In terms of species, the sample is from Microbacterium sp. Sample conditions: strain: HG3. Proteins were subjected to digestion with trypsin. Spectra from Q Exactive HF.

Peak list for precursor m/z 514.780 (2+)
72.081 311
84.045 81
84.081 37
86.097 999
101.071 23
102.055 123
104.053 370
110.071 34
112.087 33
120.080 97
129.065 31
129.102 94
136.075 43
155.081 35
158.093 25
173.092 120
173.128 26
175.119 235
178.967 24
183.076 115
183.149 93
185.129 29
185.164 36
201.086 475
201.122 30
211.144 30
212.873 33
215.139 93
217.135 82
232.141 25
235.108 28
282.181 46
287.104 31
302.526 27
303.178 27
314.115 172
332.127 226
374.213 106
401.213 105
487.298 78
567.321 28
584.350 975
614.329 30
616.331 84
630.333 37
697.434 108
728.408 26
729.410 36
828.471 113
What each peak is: 175.12 y1 +R, 303.18 y2 +Q, 374.21 y3 +A, 487.30 y4 +I, 584.35 y5 +P, 697.43 y6 +L, 828.47 y7 +M, 201.09 b2 +EA, 332.13 b3 +M, 158.09 y1-NH3, 567.32 y5-NH3, 183.08 b2-H2O, 314.12 b3-H2O, 102.06 a1, 173.09 a2, 183.15 int LP-CO, 185.13 int IA, 211.14 int LP, 282.18 int PIA, 84.05 E-H2O immonium, 86.10 L/I immonium, 101.07 Q immonium, 104.05 M immonium, 112.09 R-NH3 immonium
Best hit: EAMLPIAQR (0.99)
Elemental formula: C44H77N13O13S | Theoretical neutral mass: 1027.5485 Da | Matched intensity: 76% | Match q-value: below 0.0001 | Observed mass: 1027.545 Da | Residues whose order the peaks leave open: E1-A2